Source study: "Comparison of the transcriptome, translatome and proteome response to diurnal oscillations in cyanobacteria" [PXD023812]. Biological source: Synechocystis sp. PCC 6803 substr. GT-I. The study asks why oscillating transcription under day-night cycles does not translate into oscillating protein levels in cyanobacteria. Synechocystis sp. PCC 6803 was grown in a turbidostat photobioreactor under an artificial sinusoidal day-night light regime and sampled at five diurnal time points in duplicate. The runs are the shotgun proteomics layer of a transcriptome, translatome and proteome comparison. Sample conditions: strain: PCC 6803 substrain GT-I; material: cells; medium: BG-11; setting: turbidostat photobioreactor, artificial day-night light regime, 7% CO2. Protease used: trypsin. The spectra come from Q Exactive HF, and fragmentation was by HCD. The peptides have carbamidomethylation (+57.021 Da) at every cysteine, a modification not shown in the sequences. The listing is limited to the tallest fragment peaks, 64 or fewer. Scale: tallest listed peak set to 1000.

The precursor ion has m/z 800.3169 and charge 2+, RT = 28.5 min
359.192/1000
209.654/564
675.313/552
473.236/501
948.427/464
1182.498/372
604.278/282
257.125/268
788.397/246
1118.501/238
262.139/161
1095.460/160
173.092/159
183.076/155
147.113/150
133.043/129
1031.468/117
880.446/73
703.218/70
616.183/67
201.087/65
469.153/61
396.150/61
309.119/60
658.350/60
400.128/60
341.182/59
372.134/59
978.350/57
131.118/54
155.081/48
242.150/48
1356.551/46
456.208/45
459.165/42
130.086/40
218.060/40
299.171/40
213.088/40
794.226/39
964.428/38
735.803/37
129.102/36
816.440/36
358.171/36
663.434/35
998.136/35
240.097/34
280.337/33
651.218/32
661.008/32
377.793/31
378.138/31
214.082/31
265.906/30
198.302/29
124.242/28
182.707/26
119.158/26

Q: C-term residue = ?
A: Lysine [K].

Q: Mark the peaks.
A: 147.11 is y1; 262.14 is y2; 359.19 is y3; 473.24 is y4; 604.28 is y5; 675.31 is y6; 788.40 is y7; 948.43 is y8; 1095.46 is y9; 1182.50 is y10; 735.80 is y13²⁺; 201.09 is b2; 129.10 is y1-H2O; 130.09 is y1-NH3; 341.18 is y3-H2O; 456.21 is y4-NH3; 1031.47 is y9-CH4SO; 1118.50 is y10-CH4SO; 183.08 is b2-H2O; 240.10 is b3-H2O; 400.13 is b4-H2O; 794.23 is b7-H2O; 978.35 is b9-H2O; 173.09 is a2; 213.09 is int. PD; 218.06 is int. GC; 133.04 is imm. C(cam)

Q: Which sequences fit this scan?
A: EAGCSM[+15.9949]CLAMNPDK (prob. 0.99)